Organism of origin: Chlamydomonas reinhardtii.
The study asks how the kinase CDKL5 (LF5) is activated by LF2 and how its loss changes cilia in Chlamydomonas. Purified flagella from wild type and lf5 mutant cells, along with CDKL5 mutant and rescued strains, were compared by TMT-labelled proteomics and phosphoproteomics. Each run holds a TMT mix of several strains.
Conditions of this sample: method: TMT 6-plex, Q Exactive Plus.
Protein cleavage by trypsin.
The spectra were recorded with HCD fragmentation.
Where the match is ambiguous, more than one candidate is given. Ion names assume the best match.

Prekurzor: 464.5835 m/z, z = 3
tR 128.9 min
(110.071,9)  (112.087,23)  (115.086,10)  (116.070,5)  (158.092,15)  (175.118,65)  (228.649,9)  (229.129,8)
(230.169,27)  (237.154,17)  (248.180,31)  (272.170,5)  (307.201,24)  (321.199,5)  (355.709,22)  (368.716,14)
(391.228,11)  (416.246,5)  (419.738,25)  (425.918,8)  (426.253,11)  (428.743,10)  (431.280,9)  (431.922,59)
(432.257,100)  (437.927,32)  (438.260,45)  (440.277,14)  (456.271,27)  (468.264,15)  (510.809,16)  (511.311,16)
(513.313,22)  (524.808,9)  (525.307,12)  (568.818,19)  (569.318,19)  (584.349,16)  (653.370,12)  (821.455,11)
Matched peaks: 175.118: y_1 +R; 228.649: y_4++ +PIA; 513.313: y_5 +G; 584.349: y_6 +A; 237.154: b_2++ +(tmt)-SR; 321.199: b_4++ +PA; 158.092: y_1-NH3; 229.129: y_2-NH3; 653.370: y_7-H3PO4; 821.455: y_9-H3PO4; 456.271: b_2-NH3; 355.709: b_5-H3PO4++; 391.228: b_6-H3PO4++; 419.738: b_7-H3PO4++; 468.264: b_8-H3PO4++; 524.808: b_9-H3PO4++; 431.922: p-H3PO4+++; 112.087: imm R-NH3; 230.169: intact tag; 525.307: b_9-H3PO4++ isotope
Likeliest peptide: (tmt)-SRPAS(ph)AGPIAR
Probability correct: 0.99
Alternatives: none
Mods: a TMT 6/10/11-plex tag on the N-terminus and phosphorylation on S5; Precursor mass error: +0.1 ppm; Intensity explained: 51%; Backbone bonds with an ion: 6 of 10; From protein: Uncharacterized protein (CHLRE_01g049300v5, A0A2K3E7X6); Residues: 774-784; Species: Chlamydomonas reinhardtii; Measured neutral mass: 1390.729 Da